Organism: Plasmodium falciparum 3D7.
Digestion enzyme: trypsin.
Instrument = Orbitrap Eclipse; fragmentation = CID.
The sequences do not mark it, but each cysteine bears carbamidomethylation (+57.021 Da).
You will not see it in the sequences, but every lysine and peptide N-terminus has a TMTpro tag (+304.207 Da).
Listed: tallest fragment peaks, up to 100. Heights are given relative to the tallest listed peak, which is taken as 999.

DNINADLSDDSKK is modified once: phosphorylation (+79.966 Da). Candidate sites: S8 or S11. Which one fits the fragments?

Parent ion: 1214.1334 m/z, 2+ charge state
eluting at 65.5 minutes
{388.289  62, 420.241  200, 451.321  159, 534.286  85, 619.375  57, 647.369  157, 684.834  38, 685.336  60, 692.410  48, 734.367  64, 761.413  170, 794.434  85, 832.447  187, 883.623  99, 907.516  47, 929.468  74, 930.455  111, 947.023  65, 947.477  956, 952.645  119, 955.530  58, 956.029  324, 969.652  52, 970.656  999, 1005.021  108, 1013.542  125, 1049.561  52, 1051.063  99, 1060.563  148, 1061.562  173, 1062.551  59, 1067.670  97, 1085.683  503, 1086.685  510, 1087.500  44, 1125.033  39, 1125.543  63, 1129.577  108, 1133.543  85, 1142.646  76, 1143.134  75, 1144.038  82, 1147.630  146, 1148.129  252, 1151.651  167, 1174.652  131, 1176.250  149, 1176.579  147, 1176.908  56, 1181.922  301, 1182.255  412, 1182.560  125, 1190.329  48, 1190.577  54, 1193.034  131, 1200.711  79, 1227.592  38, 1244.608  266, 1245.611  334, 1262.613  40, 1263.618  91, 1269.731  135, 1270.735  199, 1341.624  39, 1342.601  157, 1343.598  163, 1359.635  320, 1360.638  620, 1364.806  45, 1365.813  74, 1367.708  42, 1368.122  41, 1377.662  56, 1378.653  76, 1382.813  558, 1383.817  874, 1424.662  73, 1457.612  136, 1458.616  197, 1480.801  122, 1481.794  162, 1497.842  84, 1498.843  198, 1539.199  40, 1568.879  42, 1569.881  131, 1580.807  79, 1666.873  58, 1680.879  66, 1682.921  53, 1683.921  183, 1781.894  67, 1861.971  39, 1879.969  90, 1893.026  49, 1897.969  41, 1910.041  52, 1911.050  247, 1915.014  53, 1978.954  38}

Modification site S8, peptide DNINADLS[Phospho]DDSKK. S8 accounts for y3 at 970.656, y4 at 1085.683 and b10 at 1457.612, which S11 cannot do.

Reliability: confident, 99%
Ion assignments:
| m/z | ion |
|---|---|
| 451.32 | y1 |
| 883.62 | y2 |
| 970.66 | y3 |
| 1085.68 | y4 |
| 1200.71 | y5 |
| 1367.71 | y6 |
| 1480.80 | y7 |
| 420.24 | b1 |
| 534.29 | b2 |
| 647.37 | b3 |
| 761.41 | b4 |
| 832.45 | b5 |
| 947.48 | b6 |
| 1060.56 | b7 |
| 1457.61 | b10 |
| 952.65 | y3-H2O |
| 1067.67 | y4-H2O |
| 1269.73 | y6-H3PO4 |
| 1382.81 | y7-H3PO4 |
| 1497.84 | y8-H3PO4 |
| 1568.88 | y9-H3PO4 |
| 1682.92 | y10-H3PO4 |
| 1910.04 | y12-H3PO4 |
| 955.53 | y12-H3PO4++ |
| 929.47 | b6-H2O |
| 930.46 | b6-NH3 |
| 1129.58 | b8-H3PO4 |
| 1244.61 | b9-H3PO4 |
| 1359.64 | b10-H3PO4 |
| 619.38 | a3 |
| 1061.56 | b7 iso1 |
| 1086.69 | y4 iso1 |
| 1245.61 | b9-H3PO4 iso1 |
| 1270.74 | y6-H3PO4 iso1 |
| 1383.82 | y7-H3PO4 iso1 |
| 1458.62 | b10 iso1 |
| 1481.79 | y7 iso1 |